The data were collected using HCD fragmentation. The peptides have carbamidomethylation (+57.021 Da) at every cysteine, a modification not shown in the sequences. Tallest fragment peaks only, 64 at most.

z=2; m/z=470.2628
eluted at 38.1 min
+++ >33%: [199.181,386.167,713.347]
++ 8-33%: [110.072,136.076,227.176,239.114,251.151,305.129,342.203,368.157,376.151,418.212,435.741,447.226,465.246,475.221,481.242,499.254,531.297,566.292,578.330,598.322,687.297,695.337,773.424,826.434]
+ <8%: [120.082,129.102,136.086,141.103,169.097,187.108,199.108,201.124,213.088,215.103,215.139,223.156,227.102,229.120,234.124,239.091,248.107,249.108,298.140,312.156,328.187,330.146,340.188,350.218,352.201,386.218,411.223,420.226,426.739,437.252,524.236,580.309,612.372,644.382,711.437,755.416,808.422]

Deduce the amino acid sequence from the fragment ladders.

The precursor, m/z 470.2628 with charge state 2+, has neutral mass 938.511 Da.

y ladder from the C-terminus, baseline water + proton = 19.018:
y2 249.108: +230.090 = a mass that would fit E + T, or M + V
y3 386.167: +137.059 = H
y4 499.254: +113.087 = L/I
y5 598.322: +99.068 = V
y6 713.347: +115.025 = D
y7 826.434: +113.087 = L/I
Gap from the last y ion to MH+: 113.08 = L/I

The b series goes from the N-terminus, and its starting value is a proton (1.007):
b2 227.176: +226.169 = possibly L/I + L/I
b3 342.203: +115.027 = D

These steps get as far as LLDVLH[230.090], leaving the gaps open. Any L could be I.

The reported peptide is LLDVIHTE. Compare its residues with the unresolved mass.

The gap of 230.090 is TE, calculated 230.090.
Peptide mass: 938.507 Da (calculated).

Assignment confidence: 99%
Interpreted peaks:
ion	m/z
y2	249.108
y3	386.167
y4	499.254
y5	598.322
y6	713.347
y7	826.434
b2	227.176
b3	342.203
y3-H2O	368.157
y4-H2O	481.242
y5-H2O	580.309
y6-H2O	695.337
y7-H2O	808.422
a2	199.181
int DV-CO	187.108
int LD-CO	201.124
int DV	215.103
int IH-CO	223.156
int LD	229.120
int HT	239.114
int IH	251.151
int LDV	328.187
int VIH	350.218
int IHT	352.201
int DVIH	465.246
immonium H	110.072